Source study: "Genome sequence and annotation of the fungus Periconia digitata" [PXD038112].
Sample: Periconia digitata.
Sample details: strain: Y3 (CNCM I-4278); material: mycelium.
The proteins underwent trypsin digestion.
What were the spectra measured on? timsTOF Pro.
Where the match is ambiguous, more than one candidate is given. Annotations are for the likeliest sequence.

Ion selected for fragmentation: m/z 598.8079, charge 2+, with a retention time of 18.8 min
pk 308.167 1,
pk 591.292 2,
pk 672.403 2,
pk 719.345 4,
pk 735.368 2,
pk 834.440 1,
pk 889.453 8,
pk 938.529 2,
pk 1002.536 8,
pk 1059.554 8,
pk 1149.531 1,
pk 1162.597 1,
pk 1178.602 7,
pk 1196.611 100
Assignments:
y5+ 591.29
y6+ 719.35
y8+ 889.45
y9+ 1002.54
y10+ 1059.55
b3+ 308.17
b7+ 735.37
b8+ 834.44
prec+ 1196.61
Sequence: HGLGLQEVGMR
Certainty: very high
Mods: none
Chemical formula: C50H85N17O15S
Bonds covered: 7 of 10
Protein: Uncharacterized protein (PDIGIT_LOCUS14485, A0A9W4UT07)
Species: Periconia digitata
Precursor neutral mass: 1195.601 Da